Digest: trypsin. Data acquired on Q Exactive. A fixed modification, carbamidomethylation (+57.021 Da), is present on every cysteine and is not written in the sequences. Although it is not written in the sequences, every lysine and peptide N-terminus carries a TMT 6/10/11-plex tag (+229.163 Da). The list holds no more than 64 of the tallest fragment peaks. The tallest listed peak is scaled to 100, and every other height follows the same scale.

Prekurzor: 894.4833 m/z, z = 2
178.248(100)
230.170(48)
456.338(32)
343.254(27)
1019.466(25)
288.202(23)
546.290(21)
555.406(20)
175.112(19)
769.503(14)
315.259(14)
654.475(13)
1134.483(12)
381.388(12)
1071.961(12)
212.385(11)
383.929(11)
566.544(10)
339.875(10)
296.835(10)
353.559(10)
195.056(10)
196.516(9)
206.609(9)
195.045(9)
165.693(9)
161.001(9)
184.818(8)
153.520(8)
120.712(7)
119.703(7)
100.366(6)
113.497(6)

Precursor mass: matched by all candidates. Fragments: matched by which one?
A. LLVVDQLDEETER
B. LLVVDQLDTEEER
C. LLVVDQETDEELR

Answer: C (LLVVDQETDEELR). Totals of matched b and y ions: 7 for A, 7 for B and 9 for C.

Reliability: 0.99
Assigned peaks: 230.170: intact tag, 288.202: y2, 315.259: a1, 343.254: b1, 456.338: b2, 546.290: y4, 555.406: b3, 654.475: b4, 769.503: b5, 1019.466: y8, 1134.483: y9